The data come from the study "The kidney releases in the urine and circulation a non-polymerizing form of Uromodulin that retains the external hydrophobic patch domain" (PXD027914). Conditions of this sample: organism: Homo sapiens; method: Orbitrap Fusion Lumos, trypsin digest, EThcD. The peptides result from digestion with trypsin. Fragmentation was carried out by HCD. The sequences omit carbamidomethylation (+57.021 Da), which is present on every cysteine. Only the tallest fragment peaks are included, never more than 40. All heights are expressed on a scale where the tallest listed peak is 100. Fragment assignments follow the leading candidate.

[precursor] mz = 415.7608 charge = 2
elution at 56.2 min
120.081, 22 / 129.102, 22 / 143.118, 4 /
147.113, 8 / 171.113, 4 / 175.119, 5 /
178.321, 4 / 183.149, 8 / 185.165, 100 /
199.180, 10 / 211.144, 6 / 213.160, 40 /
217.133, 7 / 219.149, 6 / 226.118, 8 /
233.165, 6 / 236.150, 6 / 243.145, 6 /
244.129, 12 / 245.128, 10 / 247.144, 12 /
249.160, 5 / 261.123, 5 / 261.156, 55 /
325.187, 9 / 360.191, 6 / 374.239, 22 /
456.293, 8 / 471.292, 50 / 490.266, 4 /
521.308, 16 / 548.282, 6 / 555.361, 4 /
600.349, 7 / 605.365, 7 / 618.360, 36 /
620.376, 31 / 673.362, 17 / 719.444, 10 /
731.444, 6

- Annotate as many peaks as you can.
  147.11 = y1; 261.16 = y2; 374.24 = y3; 471.29 = y4; 236.15 = y4++; 618.36 = y5; 731.44 = y6; 213.16 = b2; 129.10 = y1-H2O; 243.15 = y2-H2O; 244.13 = y2-NH3; 185.17 = a2; 183.15 = int. PI-CO; 211.14 = int. PI; 217.13 = int. FP-CO; 245.13 = int. FP; 325.19 = int. PIN; 120.08 = imm. F

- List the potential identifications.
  {"VLFPINK": 0.99}

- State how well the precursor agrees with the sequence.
  m/z (calc) = 415.7604; error = +1.0 ppm.